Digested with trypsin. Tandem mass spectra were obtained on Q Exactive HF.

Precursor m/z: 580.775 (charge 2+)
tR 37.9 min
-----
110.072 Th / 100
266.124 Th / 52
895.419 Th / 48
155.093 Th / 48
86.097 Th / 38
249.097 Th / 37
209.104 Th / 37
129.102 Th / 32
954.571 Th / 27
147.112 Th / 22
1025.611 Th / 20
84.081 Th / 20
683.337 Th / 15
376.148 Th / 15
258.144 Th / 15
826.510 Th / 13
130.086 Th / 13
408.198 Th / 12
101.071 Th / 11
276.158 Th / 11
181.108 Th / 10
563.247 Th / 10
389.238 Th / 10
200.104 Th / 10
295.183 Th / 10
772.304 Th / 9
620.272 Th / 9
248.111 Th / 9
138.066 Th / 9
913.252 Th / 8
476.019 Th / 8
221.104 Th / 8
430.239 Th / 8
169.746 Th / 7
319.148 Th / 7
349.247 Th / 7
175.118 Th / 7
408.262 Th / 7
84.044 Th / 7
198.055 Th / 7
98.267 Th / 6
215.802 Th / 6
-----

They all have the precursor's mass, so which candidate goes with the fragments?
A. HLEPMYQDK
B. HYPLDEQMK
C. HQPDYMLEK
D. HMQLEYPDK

Answer: C
b and y ions matched to peaks: 1 for A, 1 for B, 6 for C and 1 for D.

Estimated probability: 99%
Annotated peaks: 84.04 Imm-E-H2O, 84.08 Imm-K-NH3, 86.10 Imm-L/I, 101.07 Imm-Q, 110.07 Imm-H, 129.10 y1-H2O, 130.09 y1-NH3, 147.11 y1, 248.11 b2-H2O, 249.10 b2-NH3, 258.14 y2-H2O, 266.12 b2, 376.15 int(PDY), 389.24 y3, 620.27 int(PDYML), 683.34 y5, 772.30 b6, 895.42 y7